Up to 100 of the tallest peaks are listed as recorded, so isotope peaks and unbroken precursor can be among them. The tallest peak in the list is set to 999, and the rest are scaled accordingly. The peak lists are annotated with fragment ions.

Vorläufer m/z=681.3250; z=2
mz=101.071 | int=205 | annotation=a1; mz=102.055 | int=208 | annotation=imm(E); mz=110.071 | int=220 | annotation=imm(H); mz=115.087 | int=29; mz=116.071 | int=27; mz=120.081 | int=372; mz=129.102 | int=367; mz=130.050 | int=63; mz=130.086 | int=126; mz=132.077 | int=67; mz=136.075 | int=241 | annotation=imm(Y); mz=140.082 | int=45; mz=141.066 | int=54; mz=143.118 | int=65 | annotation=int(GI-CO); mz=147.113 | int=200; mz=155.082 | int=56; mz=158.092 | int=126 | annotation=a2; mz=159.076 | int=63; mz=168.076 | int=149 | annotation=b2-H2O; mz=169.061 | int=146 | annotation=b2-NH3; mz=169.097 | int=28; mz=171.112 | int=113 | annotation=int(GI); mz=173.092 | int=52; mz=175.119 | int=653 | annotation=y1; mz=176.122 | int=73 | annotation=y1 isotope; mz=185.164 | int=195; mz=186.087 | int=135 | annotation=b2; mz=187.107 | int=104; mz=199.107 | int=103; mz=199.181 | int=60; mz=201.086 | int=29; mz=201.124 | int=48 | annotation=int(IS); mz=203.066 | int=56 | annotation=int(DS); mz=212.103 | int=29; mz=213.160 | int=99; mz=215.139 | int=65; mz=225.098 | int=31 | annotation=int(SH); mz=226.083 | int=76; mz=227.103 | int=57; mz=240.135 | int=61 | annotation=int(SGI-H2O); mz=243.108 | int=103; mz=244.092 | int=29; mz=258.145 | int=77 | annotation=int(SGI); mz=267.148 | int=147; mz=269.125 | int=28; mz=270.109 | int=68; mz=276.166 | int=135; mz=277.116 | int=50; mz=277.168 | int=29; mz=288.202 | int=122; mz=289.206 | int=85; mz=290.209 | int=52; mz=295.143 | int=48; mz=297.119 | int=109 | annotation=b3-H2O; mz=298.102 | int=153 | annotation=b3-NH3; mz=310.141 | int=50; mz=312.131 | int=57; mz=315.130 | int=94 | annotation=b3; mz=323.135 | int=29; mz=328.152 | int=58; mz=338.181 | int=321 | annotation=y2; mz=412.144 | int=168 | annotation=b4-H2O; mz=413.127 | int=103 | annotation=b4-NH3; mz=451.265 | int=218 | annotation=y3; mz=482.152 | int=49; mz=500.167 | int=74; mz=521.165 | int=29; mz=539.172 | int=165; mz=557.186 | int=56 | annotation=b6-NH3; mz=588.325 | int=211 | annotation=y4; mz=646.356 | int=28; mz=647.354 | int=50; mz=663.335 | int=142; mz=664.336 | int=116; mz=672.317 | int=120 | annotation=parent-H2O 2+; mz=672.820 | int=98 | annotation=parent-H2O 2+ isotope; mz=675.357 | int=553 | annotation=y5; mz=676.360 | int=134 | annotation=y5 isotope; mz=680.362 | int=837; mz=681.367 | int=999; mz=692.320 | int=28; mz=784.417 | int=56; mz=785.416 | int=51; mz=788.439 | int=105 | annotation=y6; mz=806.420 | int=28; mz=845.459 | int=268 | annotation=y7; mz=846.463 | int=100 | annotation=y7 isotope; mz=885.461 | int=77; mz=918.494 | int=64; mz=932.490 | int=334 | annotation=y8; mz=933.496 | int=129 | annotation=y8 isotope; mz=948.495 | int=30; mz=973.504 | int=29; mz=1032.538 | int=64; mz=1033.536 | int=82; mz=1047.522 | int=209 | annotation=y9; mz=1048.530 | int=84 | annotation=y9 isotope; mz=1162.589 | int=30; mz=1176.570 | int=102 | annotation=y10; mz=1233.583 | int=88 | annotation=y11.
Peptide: QGEDSGISHLYR, almost certain
Calculated monoisotopic mass: 1360.6371 Da
Mass error: -1.2 ppm
Cleavages seen: 11 of 11
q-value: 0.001
Precursor neutral mass: 1360.635 Da
Order not shown by the fragments: none

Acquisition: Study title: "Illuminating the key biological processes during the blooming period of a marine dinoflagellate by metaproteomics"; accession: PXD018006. The biological material was derived from Prorocentrum donghaiense. Proteins were proteolysed with trypsin. MS2 spectra: HCD, acquired on Q Exactive HF.